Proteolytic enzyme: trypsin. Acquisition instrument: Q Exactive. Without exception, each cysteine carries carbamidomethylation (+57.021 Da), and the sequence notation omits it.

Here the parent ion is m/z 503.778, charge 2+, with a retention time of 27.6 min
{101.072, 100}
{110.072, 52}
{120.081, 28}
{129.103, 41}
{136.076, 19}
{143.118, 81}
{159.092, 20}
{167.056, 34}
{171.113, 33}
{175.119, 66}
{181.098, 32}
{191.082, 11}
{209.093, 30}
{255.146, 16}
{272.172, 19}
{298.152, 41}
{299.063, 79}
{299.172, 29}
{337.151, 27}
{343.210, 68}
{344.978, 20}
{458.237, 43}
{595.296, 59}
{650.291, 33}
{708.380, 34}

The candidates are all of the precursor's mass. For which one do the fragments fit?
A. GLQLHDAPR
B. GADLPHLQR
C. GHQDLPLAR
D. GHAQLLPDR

A = GLQLHDAPR. How many b and y ions match? 9 for A, 1 for B, 1 for C and 1 for D.

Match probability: 99%
Fragment assignments:
- 101.072: immonium Q
- 110.072: immonium H
- 143.118: a_2
- 171.113: b_2
- 175.119: y_1
- 255.146: y_2-17
- 272.172: y_2
- 298.152: y_5^2
- 299.172: b_3
- 343.210: y_3
- 458.237: y_4
- 595.296: y_5
- 708.380: y_6